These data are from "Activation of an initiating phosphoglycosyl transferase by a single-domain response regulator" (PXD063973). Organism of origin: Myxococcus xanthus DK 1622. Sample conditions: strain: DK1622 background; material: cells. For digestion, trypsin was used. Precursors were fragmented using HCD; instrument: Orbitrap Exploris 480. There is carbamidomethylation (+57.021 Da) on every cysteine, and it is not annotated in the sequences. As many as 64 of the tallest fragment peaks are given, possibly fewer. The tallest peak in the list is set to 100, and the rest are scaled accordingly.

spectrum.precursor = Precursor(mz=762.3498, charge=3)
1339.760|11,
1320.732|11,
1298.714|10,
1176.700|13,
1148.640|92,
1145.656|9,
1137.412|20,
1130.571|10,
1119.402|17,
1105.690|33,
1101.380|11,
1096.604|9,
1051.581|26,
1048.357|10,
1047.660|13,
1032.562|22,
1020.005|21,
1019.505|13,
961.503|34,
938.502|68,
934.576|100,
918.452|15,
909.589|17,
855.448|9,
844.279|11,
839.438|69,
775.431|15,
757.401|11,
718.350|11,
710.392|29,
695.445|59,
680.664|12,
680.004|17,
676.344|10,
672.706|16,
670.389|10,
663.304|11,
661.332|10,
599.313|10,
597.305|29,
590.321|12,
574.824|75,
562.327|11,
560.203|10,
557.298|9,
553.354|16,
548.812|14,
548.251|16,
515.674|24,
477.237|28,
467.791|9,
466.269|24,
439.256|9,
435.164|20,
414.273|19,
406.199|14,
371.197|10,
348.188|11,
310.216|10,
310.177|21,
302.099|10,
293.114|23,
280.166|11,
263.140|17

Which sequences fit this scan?
1. DAN[+0.9840]GDECTTTAPLVELMGVYK (prob. 95%)

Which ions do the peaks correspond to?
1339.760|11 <n/a>,
1320.732|11 <y12>,
1298.714|10 <n/a>,
1176.700|13 <n/a>,
1148.640|92 <y10>,
1145.656|9 <n/a>,
1137.412|20 <b11>,
1130.571|10 <n/a>,
1119.402|17 <b11-H2O>,
1105.690|33 <n/a>,
1101.380|11 <n/a>,
1096.604|9 <n/a>,
1051.581|26 <y9>,
1048.357|10 <b10-H2O>,
1047.660|13 <n/a>,
1032.562|22 <n/a>,
1020.005|21 <n/a>,
1019.505|13 <n/a>,
961.503|34 <n/a>,
938.502|68 <y8>,
934.576|100 <n/a>,
918.452|15 <n/a>,
909.589|17 <n/a>,
855.448|9 <n/a>,
844.279|11 <n/a>,
839.438|69 <y7>,
775.431|15 <n/a>,
757.401|11 <n/a>,
718.350|11 <n/a>,
710.392|29 <y6>,
695.445|59 <n/a>,
680.664|12 <n/a>,
680.004|17 <n/a>,
676.344|10 <n/a>,
672.706|16 <n/a>,
670.389|10 <n/a>,
663.304|11 <n/a>,
661.332|10 <n/a>,
599.313|10 <n/a>,
597.305|29 <y5>,
590.321|12 <n/a>,
574.824|75 <y10²⁺>,
562.327|11 <n/a>,
560.203|10 <n/a>,
557.298|9 <n/a>,
553.354|16 <n/a>,
548.812|14 <n/a>,
548.251|16 <n/a>,
515.674|24 <n/a>,
477.237|28 <n/a>,
467.791|9 <n/a>,
466.269|24 <y4>,
439.256|9 <int(PLVE)>,
435.164|20 <n/a>,
414.273|19 <n/a>,
406.199|14 <n/a>,
371.197|10 <n/a>,
348.188|11 <n/a>,
310.216|10 <n/a>,
310.177|21 <y2>,
302.099|10 <b3>,
293.114|23 <n/a>,
280.166|11 <n/a>,
263.140|17 <n/a>

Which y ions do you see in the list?
y2, y4, y5, y6, y7, y8, y9, y10 and y12.

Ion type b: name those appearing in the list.
b3 and b11.

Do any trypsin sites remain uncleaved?
No.